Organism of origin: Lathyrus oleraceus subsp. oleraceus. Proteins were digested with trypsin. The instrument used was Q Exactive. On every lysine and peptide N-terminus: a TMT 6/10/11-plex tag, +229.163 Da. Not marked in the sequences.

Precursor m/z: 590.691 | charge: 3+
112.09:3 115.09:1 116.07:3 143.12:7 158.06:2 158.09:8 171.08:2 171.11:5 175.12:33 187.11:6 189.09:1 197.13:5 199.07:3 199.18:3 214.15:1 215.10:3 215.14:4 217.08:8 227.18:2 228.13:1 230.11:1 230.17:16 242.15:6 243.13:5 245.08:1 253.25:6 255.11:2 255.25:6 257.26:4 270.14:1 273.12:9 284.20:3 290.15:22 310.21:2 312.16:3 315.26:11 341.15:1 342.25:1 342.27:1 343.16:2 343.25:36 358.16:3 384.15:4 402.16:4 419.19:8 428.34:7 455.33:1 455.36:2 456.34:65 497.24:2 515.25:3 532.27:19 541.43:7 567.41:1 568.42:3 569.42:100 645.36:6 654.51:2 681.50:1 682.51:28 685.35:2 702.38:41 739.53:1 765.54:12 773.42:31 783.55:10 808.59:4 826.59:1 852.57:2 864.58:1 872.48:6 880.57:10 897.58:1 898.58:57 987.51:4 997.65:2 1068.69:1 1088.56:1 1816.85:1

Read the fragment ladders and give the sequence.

The precursor ion at m/z 590.691 carries charge 3+, so its neutral mass is 1769.051 Da.

y series from the C-terminal end, starting value H2O + H+ (19.018):
y1 175.12: +156.10 = R
y2 290.15: +115.03 = D
y3 419.19: +129.04 = E
y4 532.27: +113.08 = L/I
y5 645.36: +113.09 = L/I
y6 702.38: +57.02 = G
y7 773.42: +71.04 = A
y8 872.48: +99.06 = V
y9 987.51: +115.03 = D
y10 1088.56: +101.05 = T
How far from the last y ion to MH+? 681.50 = an open gap

b series | from N-terminus | start H+ (1.007):
b1 343.25: +342.24 = L/I with the terminal +229.16
b2 456.34: +113.09 = L/I
b3 569.42: +113.08 = L/I
b4 682.51: +113.09 = L/I
b5 783.55: +101.04 = T
b6 898.58: +115.03 = D
b7 997.65: +99.07 = V
b8 1068.69: +71.04 = A

With a calculated mass of 1769.050 Da, LILLTDVAGILEDR is the matched peptide. Note that the steps do not separate L from I.

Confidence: 0.99
What each peak is: 175.12 y1, 290.15 y2, 419.19 y3, 532.27 y4, 645.36 y5, 702.38 y6, 773.42 y7, 872.48 y8, 987.51 y9, 1088.56 y10, 343.25 b1, 456.34 b2, 569.42 b3, 682.51 b4, 783.55 b5, 898.58 b6, 997.65 b7, 1068.69 b8, 158.09 y1-NH3, 273.12 y2-NH3, 402.16 y3-NH3, 515.25 y4-NH3, 685.35 y6-NH3, 765.54 b5-H2O, 880.57 b6-H2O, 315.26 a1, 428.34 a2, 541.43 a3, 654.51 a4, 143.12 internal-VA-CO, 171.11 internal-VA, 187.11 internal-DV-CO, 189.09 internal-TD-CO, 197.13 internal-LT-H2O, 199.07 internal-TD-H2O, 199.18 internal-IL-CO, 215.10 internal-DV, 215.14 internal-LT, 217.08 internal-TD, 227.18 internal-IL, 228.13 internal-VAG, 242.15 internal-AGI, 243.13 internal-LE, 245.08 internal-ED, 284.20 internal-GIL, 343.16 internal-DVAG, 358.16 internal-LED, 112.09 immonium R-NH3, 230.17 whole tag